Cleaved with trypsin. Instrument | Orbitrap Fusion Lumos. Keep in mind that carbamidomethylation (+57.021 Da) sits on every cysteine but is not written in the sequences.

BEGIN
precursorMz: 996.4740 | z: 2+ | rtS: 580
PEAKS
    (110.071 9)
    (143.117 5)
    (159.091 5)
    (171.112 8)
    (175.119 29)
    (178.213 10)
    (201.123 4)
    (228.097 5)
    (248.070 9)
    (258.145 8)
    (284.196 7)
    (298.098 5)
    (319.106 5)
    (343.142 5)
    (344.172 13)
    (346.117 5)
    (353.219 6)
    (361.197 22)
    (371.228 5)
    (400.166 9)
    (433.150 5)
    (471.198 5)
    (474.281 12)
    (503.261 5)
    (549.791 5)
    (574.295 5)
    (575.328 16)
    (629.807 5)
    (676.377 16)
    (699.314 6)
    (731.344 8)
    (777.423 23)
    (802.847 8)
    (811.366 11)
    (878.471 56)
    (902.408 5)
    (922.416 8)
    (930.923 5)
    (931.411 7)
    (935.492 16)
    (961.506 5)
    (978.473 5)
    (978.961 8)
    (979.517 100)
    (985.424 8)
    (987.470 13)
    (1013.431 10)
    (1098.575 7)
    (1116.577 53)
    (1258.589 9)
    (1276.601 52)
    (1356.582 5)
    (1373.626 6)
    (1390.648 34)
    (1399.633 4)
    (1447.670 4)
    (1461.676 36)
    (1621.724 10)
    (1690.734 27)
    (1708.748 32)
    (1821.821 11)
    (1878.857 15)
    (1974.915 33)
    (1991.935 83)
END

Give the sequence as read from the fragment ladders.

In neutral form, the 2+ precursor at m/z 996.4740 has a mass of 1990.933 Da.

y series, reading in from the C-terminus, initial value water plus a proton (19.018):
y1 175.119: +156.101 = R
y2 361.197: +186.078 = W
y3 474.281: +113.084 = L/I
y4 575.328: +101.047 = T
y5 676.377: +101.049 = T
y6 777.423: +101.046 = T
y7 878.471: +101.048 = T
y8 979.517: +101.046 = T
y9 1116.577: +137.060 = H
y10 1276.601: +160.024 = C(+57.02)
y11 1390.648: +114.047 = N
y12 1461.676: +71.028 = A
y13 1621.724: +160.048 = C(+57.02)
y14 1708.748: +87.024 = S
y15 1821.821: +113.073 = L/I
y16 1878.857: +57.036 = G
Last y ion to MH+: 113.08 = L/I

b ions in order from the N-terminus, measured from a proton (1.007):
b2 171.112: +170.105 = tentatively A + V, or G + L/I, order unknown
b3 284.196: +113.084 = L/I
b4 371.228: +87.032 = S
b? 1013.431: +642.203 = an open gap

matched_peptide = LGLSCANCHTTTTTLWR; calculated_mass = 1990.935 Da. Caveat: nothing in these steps tells L from I.

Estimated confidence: near certain
Marked peaks: immonium H (110.071), a2 (143.117), immonium W (159.091), b2 (171.112), y1 (175.119), LS internal (201.123), SC internal (248.070), GLS internal (258.145), b3 (284.196), CH internal (298.098), SCA internal (319.106), y2-NH3 (344.172), CAN internal (346.117), b4-H2O (353.219), y2 (361.197), b4 (371.228), SCAN internal (433.150), y3 (474.281), y9-H2O 2+ (549.791), y4 (575.328), y10-H2O 2+ (629.807), y5 (676.377), b7-NH3 (699.314), y12 2+ (731.344), y6 (777.423), y13-NH3 2+ (802.847), y13 2+ (811.366), y7 (878.471), y15-H2O 2+ (902.408), y16-H2O 2+ (930.923), y16-NH3 2+ (931.411), y8-H2O (961.506), y8 (979.517), parent-H2O 2+ (987.470), b9 (1013.431), y9-H2O (1098.575), y9 (1116.577), y10-H2O (1258.589), y10 (1276.601), y11-NH3 (1373.626), y11 (1390.648), y12 (1461.676), y13 (1621.724), y14-H2O (1690.734), y14 (1708.748), y15 (1821.821), y16 (1878.857), parent (1991.935)